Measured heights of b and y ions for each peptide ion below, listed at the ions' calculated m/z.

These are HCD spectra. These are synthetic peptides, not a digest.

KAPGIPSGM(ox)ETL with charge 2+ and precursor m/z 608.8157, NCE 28
132.102, 9.0 = y1
200.139, 24.0 = b2
233.150, 28.0 = y2
354.214, 2.0 = b4
362.192, 3.0 = y3
428.223, 6.0 = b9^2
467.298, 100.0 = b5
492.745, 8.0 = b10^2
509.228, 1.0 = y4
543.268, 28.0 = b11^2
564.350, 2.0 = b6
566.249, 2.0 = y5
651.382, 3.0 = b7
653.281, 2.0 = y6
708.404, 5.0 = b8
750.334, 99.0 = y7
855.439, 9.0 = b9
863.418, 1.0 = y8
984.482, 18.0 = b10
1017.492, 20.0 = y10
1085.530, 4.0 = b11

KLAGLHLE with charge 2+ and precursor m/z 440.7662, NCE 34
148.060, 30.2 = y1
242.186, 14.0 = b2
261.145, 48.8 = y2
310.698, 69.8 = b6^2
313.223, 4.7 = b3
367.240, 7.0 = b7^2
398.203, 97.7 = y3
483.329, 41.9 = b5
511.287, 9.3 = y4
568.309, 23.3 = y5
620.388, 60.5 = b6
639.346, 100.0 = y6
752.430, 62.8 = y7

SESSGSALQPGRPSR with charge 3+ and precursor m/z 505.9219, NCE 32
175.119, 2.0 = y1
217.082, 23.0 = b2
304.114, 2.0 = b3
335.193, 4.0 = y6^2
359.204, 3.0 = y3
399.222, 3.0 = y7^2
455.764, 5.0 = y8^2
491.283, 9.0 = y9^2
534.799, 12.0 = y10^2
563.310, 34.0 = y11^2
606.826, 31.0 = y12^2
650.342, 100.0 = y13^2
669.379, 3.0 = y6
714.863, 2.0 = y14^2

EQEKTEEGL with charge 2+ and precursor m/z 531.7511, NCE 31
132.102, 76.0 = y1
189.123, 100.0 = y2
258.108, 13.0 = b2
318.166, 12.0 = y3
548.256, 6.0 = y5
676.351, 26.0 = y6
745.336, 6.0 = b6
805.394, 47.0 = y7
874.379, 11.0 = b7
931.400, 7.0 = b8

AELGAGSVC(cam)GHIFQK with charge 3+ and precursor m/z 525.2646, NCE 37
147.113, 27.7 = y1
201.087, 100.0 = b2
275.171, 10.8 = y2
371.193, 2.4 = b4
422.240, 44.6 = y3
445.221, 19.3 = y7^2
494.755, 9.6 = y8^2
535.324, 19.3 = y4
538.271, 10.8 = y9^2
566.782, 21.7 = y10^2
602.301, 10.8 = y11^2
630.811, 15.7 = y12^2
672.383, 13.3 = y5
687.353, 2.4 = y13^2
714.340, 4.8 = b14^2
729.404, 36.1 = y6
889.435, 67.5 = y7
988.503, 20.5 = y8
1075.535, 8.4 = y9
1132.557, 12.0 = y10
1260.615, 6.0 = y12

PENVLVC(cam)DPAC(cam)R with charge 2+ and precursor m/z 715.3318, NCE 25
175.119, 5.0 = y1
227.103, 26.0 = b2
335.150, 2.0 = y2
341.146, 48.0 = b3
406.187, 1.0 = y3
440.214, 66.0 = b4
495.728, 1.0 = y8^2
503.239, 88.0 = y4
553.298, 46.0 = b5
602.284, 3.0 = y10^2
618.266, 17.0 = y5
652.366, 33.0 = b6
666.805, 2.0 = y11^2
778.297, 95.0 = y6
812.397, 6.0 = b7
877.365, 96.0 = y7
927.424, 25.0 = b8
990.450, 100.0 = y8
1089.518, 17.0 = y9
1203.561, 33.0 = y10
1332.604, 7.0 = y11

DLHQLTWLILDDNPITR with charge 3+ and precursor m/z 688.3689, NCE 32
175.119, 17.0 = y1
229.118, 7.0 = b2
276.167, 5.0 = y2
447.727, 5.0 = b7^2
486.303, 30.0 = y4
494.236, 18.0 = b4
504.269, 16.0 = b8^2
600.346, 33.0 = y5
607.320, 6.0 = b5
708.367, 21.0 = b6
715.373, 40.0 = y6
830.400, 92.0 = y7
894.447, 42.0 = b7
943.484, 100.0 = y8
1007.531, 68.0 = b8
1056.568, 36.0 = y9
1120.615, 21.0 = b9

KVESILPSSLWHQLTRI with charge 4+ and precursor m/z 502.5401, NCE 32
132.102, 11.0 = y1
228.171, 2.0 = b2
288.203, 4.0 = y2
357.213, 8.0 = b3
384.230, 12.0 = y6^2
389.251, 8.0 = y3
444.245, 10.0 = b4
446.582, 46.0 = y11^3
477.269, 11.0 = y7^2
484.277, 4.0 = y12^3
502.335, 52.0 = y4
533.811, 5.0 = y8^2
557.329, 81.0 = b5
577.327, 17.0 = y9^2
620.844, 35.0 = y10^2
630.393, 21.0 = y5
669.370, 100.0 = y11^2
767.466, 23.0 = b7
953.532, 13.0 = y7
1153.648, 2.0 = y9
1240.694, 2.0 = b11

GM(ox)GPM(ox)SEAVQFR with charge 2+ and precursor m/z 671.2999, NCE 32
175.119, 17.0 = y1
205.064, 16.0 = b2
262.086, 11.0 = b3
322.187, 25.0 = y2
450.246, 46.0 = y3
492.234, 2.0 = y8^2
506.174, 4.0 = b5
540.761, 69.0 = y9^2
549.314, 30.0 = y4
569.271, 42.0 = y10^2
620.352, 61.0 = y5
642.789, 6.0 = y11^2
749.394, 41.0 = y6
836.426, 100.0 = y7
983.461, 23.0 = y8
1080.514, 13.0 = y9
1137.536, 36.0 = y10